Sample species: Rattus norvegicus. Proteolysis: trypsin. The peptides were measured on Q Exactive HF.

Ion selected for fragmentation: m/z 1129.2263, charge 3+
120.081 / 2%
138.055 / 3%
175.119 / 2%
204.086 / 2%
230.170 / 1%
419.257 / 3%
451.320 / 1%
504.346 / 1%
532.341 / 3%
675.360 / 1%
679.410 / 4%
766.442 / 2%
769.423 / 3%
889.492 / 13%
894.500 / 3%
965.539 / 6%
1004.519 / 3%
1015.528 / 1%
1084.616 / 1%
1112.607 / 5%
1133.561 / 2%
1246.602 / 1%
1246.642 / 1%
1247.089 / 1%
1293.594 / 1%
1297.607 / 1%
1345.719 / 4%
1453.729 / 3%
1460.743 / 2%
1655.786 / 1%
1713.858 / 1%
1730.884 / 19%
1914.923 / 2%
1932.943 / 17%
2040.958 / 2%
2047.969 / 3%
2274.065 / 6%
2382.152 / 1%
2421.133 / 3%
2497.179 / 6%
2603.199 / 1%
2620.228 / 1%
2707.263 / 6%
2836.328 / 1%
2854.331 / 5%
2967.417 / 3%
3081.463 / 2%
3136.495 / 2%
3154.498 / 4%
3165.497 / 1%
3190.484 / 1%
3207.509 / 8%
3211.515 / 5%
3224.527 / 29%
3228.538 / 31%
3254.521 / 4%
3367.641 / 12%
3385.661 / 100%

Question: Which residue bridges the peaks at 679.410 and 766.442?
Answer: The step is 87.032; serine (S) has residue mass 87.032 and matches it.

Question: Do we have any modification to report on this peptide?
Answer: Yes, it bears a TMTpro tag on the N-terminus and carbamidomethylation on C23.

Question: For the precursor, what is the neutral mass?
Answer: 3384.657 Da, calculated as (m/z − 1.00728) × 3.

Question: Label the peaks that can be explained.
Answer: F immonium at 120.081, y1 at 175.119, b1 at 419.257, a2 at 504.346, b2 at 532.341, y6 at 675.360, b3 at 679.410, b4 at 766.442, y8 at 889.492, b5 at 894.500, b6 at 965.539, y9 at 1004.519, a7 at 1084.616, b7 at 1112.607, y10 at 1133.561, y11 at 1246.642, y12 at 1345.719, b10 at 1453.729, y13 at 1460.743, b12 at 1655.786, y15-NH3 at 1713.858, y15 at 1730.884, y17-H2O at 1914.923, y17 at 1932.943, b15 at 2040.958, y18 at 2047.969, y20 at 2274.065, b18 at 2382.152, y21 at 2421.133, b19 at 2497.179, y23-NH3 at 2603.199, y23 at 2620.228, y24 at 2707.263, y25-H2O at 2836.328, y25 at 2854.331, y26 at 2967.417, b25-H2O at 3136.495, p at 3385.661

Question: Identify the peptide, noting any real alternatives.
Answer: (tmtpro)-NLFSQAFPEDSDNRDVIEDTLGC(cam)LLGR 99%

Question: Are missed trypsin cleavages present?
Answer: Missed after R14; count 1.

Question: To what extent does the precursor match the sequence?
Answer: We calculate m/z 1129.2266, so the error is -0.3 ppm.

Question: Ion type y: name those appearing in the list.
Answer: y1, y6, y8, y9, y10, y11, y12, y13, y15, y17, y18, y20, y21, y23, y24, y25 and y26.